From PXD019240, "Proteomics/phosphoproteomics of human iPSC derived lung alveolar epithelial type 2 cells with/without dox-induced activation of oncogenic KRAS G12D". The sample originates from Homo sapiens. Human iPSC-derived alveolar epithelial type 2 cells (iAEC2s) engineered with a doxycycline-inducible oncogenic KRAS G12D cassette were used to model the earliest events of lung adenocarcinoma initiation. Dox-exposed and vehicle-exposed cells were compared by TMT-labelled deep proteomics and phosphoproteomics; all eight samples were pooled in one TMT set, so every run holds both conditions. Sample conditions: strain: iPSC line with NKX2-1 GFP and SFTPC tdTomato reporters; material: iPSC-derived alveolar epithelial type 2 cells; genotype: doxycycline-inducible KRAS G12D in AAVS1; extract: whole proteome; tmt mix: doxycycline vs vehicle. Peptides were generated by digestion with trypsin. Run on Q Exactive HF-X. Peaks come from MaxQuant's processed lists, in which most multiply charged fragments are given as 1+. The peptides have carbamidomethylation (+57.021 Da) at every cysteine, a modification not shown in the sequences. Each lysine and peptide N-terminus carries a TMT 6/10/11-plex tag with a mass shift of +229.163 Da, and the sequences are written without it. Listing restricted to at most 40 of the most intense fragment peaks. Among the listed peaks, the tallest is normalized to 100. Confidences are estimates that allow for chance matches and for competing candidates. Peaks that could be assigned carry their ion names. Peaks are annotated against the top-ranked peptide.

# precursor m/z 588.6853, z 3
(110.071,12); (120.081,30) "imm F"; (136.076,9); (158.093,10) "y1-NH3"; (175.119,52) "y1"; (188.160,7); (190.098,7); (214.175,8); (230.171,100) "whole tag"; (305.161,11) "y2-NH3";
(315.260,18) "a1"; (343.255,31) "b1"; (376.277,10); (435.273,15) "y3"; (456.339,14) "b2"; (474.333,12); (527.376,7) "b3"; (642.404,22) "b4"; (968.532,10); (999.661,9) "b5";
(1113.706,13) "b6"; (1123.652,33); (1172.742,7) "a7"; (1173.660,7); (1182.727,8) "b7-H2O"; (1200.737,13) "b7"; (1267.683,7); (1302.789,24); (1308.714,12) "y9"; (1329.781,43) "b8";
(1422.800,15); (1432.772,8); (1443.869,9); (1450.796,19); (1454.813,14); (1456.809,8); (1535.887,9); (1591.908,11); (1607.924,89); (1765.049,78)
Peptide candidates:
1. LLADKNSELFR	0.99
Explained intensity: 51%
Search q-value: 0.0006
Measured neutral mass: 1763.034 Da
Stretches of unproven order: L9-F10